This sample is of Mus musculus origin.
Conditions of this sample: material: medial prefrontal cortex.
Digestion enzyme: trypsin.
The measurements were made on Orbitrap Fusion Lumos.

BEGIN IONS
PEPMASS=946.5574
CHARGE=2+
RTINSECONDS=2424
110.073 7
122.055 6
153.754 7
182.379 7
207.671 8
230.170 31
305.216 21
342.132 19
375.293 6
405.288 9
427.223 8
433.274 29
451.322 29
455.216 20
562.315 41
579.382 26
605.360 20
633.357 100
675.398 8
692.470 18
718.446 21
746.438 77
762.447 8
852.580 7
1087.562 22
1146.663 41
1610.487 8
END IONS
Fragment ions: 633.357 b3; 746.438 b4; 1146.663 y7; 562.315 b2; 451.322 y1; 433.274 b1; 579.382 y2; 1087.562 b7; 718.446 a4; 305.216 whole tag; 605.360 a3; 455.216 int(IPED); 342.132 int(PED); 692.470 y3
ID: [+304.2071]-QEAIPEDIIQK[+304.2071] (almost certain)
PTMs: a TMTpro tag on the N-terminus and a TMTpro tag on K11
Monoisotopic mass: 1891.0912 Da
Mass error: +4.8 ppm
Cleavages seen: 8 of 10
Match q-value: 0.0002
Species: Mus musculus
Order not fixed by the main ion series: P5-D7